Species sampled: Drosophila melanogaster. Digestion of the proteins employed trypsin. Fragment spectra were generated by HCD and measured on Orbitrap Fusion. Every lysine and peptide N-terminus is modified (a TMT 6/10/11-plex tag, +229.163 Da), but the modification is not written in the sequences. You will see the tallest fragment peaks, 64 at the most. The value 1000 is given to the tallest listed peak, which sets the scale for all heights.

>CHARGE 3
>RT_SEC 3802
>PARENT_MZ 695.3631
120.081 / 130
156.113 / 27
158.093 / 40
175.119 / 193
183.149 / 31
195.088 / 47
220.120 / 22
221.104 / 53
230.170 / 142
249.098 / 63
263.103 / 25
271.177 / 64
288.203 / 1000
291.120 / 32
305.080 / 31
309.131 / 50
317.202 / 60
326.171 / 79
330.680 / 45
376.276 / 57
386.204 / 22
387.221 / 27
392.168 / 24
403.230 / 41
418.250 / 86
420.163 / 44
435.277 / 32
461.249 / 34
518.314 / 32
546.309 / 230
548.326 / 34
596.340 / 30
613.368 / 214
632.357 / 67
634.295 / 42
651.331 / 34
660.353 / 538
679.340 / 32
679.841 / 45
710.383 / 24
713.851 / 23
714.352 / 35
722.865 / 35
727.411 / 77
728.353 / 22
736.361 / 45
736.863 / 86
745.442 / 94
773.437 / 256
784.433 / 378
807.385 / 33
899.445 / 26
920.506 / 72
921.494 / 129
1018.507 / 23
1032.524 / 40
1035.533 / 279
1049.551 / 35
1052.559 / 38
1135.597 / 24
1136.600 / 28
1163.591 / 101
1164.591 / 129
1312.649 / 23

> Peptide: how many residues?
16 residues long.

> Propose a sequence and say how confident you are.
STQNLFDQHGNPIDLR
Posterior probability: 0.99

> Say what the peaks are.
imm. F (120.081) | y1-NH3 (158.093) | y1 (175.119) | internal-HG (195.088) | whole tag (230.170) | internal-FD (263.103) | y2-NH3 (271.177) | y2 (288.203) | internal-HGN (309.131) | b1 (317.202) | internal-PID (326.171) | y3-NH3 (386.204) | y3 (403.230) | b2 (418.250) | y8^2+ (461.249) | a3 (518.314) | b3 (546.309) | y5-NH3 (596.340) | y5 (613.368) | a4 (632.357) | b4 (660.353) | b10^2+ (679.340) | b10^2+ isotope (679.841) | y6-NH3 (710.383) | y6 (727.411) | b11^2+ (736.361) | a5 (745.442) | b5 (773.437) | y7 (784.433) | b6 (920.506) | y8 (921.494) | b7-NH3 (1018.507) | y9-NH3 (1032.524) | b7 (1035.533) | y9 (1049.551) | a8 (1135.597) | a8 isotope (1136.600) | b8 (1163.591) | b8 isotope (1164.591)